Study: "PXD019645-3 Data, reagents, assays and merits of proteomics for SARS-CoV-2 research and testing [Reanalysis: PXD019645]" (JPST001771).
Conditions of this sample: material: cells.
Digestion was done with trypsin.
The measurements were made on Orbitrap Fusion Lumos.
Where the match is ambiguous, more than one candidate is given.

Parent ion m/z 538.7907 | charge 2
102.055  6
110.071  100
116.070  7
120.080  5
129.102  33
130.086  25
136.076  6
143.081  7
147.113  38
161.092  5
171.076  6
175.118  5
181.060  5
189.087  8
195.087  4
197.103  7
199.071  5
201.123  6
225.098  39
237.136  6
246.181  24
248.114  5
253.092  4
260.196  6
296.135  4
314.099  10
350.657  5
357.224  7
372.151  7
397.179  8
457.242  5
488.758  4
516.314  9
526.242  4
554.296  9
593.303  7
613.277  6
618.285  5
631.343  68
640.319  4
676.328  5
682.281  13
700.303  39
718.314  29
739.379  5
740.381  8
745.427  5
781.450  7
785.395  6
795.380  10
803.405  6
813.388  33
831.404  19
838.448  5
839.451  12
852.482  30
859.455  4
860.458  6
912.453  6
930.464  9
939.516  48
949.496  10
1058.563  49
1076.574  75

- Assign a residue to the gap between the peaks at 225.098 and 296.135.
  The spacing comes out at 71.037. That corresponds to alanine (A), residue mass 71.037.

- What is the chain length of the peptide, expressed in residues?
  Residue count: 10.

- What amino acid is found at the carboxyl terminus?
  Lysine, K.

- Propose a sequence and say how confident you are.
  1. HSATFSSIVK [99%]

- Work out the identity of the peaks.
  110.071: Imm-H
120.080: Imm-F
129.102: y1-H2O
130.086: y1-NH3
147.113: y1
197.103: a2
201.123: int(SI)
225.098: b2
246.181: y2
296.135: b3
350.657: b7-H2O++
397.179: b4
526.242: b5-H2O
613.277: b6-H2O
700.303: b7-H2O
718.314: b7
781.450: y7
803.405: a8
813.388: b8-H2O
831.404: b8
852.482: y8
912.453: b9-H2O
930.464: b9
939.516: y9
1076.574: prec

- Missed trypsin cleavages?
  The peptide contains none.

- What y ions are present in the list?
  y1, y2, y7, y8 and y9.